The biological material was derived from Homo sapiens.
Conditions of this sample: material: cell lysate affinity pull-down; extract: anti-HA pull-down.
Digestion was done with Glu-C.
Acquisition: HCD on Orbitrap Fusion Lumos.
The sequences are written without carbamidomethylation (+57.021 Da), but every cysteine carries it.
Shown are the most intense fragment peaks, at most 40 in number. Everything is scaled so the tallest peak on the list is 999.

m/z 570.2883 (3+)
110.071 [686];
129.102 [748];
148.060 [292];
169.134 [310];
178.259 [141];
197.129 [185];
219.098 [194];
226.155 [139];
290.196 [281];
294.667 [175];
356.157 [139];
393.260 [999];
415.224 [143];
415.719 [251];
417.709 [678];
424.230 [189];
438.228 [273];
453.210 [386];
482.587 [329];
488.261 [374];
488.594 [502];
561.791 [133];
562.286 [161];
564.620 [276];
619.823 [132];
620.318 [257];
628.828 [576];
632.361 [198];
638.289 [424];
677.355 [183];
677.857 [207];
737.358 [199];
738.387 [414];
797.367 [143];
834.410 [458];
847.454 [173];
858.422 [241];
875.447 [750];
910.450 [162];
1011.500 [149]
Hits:
1. QDQRPLHPVANPHAE	firm, 99%
Share of listed intensity explained: 57%
From protein: Cell growth-regulating nucleolar protein (LYAR, Q9NX58)
Location: 150-164
Observed mass: 1707.843 Da
Residues the ladder does not order: Q1-L6, A10-N11
Annotated peaks:
- 875.447: b7+
- 110.071: imm. H
- 417.709: y8++
- 628.828: b11++
- 834.410: y8+
- 638.289: y6+
- 738.387: b6+
- 453.210: y4+
- 169.134: internal-PV-CO
- 148.060: y1+
- 438.228: b7++
- 620.318: b11-NH3++
- 858.422: b7-NH3+
- 677.857: b12++ M+1
- 737.358: y7+
- 219.098: y2+
- 197.129: internal-PV
- 677.355: b12++
- 847.454: a7+
- 356.157: y3+
- 619.823: b11-H2O++